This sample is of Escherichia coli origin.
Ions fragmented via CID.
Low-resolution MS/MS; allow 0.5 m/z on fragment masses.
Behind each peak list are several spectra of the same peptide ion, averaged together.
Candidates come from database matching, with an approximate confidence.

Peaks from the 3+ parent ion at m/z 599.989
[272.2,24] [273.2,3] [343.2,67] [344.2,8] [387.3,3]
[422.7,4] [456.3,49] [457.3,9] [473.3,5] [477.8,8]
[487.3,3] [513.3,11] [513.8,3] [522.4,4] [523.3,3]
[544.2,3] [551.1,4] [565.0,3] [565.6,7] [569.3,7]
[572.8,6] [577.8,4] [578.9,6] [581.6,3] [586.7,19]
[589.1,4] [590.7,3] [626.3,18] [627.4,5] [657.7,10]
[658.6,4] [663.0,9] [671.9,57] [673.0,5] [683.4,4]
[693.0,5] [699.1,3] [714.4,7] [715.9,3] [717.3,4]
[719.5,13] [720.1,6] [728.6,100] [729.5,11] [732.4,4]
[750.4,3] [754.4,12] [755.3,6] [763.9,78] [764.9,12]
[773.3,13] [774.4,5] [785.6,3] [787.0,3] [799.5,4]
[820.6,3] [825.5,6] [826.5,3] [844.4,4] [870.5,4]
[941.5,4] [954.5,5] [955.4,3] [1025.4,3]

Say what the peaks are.
mz,ion
272.2,y2 +PR
343.2,y3 +A
456.3,y4 +I
569.3,y5 +I
626.3,y6 +G
773.3,y7 +M[Oxidation]
844.4,y8 +A
487.3,y9^2+ +E
820.6,y16^2+
473.3,b5
683.4,b7 +PL
754.4,b8 +A
825.5,b9 +A
954.5,b10 +E
477.8,b10^2+
513.3,b11^2+ +A
586.7,b12^2+ +M[Oxidation]
671.9,b14^2+ +GI
728.6,b15^2+ +I
763.9,b16^2+ +A
663.0,b14-H2O^2+
719.5,b15-H2O^2+
457.3,y4 13C
627.4,y6 13C
755.3,b8 13C
774.4,y7 13C
955.4,b10 13C

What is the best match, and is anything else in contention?
SADKAPLAAEAM[Oxidation]GIIAPR
Assignment confidence: very strong, 99%
Other candidates: -

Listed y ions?
y2, y3, y4, y5, y6, y7, y8, y9 and y16.

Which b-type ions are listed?
b5, b7, b8, b9, b10, b11, b12, b14, b15 and b16.